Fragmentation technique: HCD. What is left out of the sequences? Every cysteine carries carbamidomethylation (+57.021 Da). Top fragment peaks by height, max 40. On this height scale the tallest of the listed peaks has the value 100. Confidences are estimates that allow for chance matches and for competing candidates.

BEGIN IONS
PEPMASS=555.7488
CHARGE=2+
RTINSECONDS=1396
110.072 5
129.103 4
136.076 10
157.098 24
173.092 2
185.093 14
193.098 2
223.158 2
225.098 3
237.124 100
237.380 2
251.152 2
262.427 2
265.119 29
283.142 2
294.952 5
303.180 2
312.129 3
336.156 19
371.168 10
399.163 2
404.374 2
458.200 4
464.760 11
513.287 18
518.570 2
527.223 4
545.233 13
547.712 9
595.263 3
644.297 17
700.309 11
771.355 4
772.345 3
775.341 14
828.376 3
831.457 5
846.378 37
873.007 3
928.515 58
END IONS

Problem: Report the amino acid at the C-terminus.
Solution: That is glycine (G).

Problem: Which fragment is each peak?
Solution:
m/z 371.168: y4
m/z 458.200: y5 +S
m/z 545.233: y6 +S
m/z 644.297: y7 +V
m/z 775.341: y8 +M
m/z 846.378: y9 +A
m/z 265.119: b2 +TY
m/z 336.156: b3 +A
m/z 527.223: y6-H2O
m/z 828.376: y9-H2O
m/z 237.124: a2
m/z 225.098: int(SH)
m/z 312.129: int(SSH)
m/z 399.163: int(SSHS)
m/z 110.072: immonium H
m/z 136.076: immonium Y

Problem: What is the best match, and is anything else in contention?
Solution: TYAMVSSHSAG
Probability correct: 0.99